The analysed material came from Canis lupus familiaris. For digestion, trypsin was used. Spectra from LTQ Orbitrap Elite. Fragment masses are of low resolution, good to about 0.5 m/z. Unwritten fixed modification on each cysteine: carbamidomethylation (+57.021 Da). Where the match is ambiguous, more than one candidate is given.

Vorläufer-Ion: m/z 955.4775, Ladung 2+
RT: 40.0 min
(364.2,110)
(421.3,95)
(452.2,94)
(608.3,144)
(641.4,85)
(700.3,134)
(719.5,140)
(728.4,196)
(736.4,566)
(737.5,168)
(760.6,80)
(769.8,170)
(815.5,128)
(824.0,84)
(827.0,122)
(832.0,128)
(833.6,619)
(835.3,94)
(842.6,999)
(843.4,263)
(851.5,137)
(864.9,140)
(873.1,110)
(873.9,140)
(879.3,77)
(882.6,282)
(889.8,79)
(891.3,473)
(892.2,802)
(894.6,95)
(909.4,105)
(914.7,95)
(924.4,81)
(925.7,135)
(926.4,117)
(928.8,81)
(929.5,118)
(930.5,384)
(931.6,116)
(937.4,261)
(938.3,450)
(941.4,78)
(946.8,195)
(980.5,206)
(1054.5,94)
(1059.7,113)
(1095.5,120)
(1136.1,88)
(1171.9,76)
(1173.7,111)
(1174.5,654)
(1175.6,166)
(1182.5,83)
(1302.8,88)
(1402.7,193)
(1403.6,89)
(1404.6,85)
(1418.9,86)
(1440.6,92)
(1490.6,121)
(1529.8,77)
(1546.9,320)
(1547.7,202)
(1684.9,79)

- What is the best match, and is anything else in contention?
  {"IIHGSGYSDEDKRGFTK": "98%"}

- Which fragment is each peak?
  364.2: b3; 421.3: b4; 452.2: y4; 608.3: y5; 700.3: a7; 719.5: y6-NH3; 728.4: b7; 736.4: y6; 737.5: y6 iso1; 815.5: b8; 832.0: b15++; 842.6: y15++; 851.5: y7; 882.6: b16++; 889.8: y16-H2O++; 930.5: b9; 931.6: b9 iso1; 946.8: parent-H2O++; 980.5: y8; 1095.5: y9; 1174.5: b11; 1175.6: b11 iso1; 1182.5: y10; 1302.8: b12; 1402.7: y12; 1403.6: y12 iso1; 1529.8: y14-NH3; 1546.9: y14; 1547.7: y14 iso1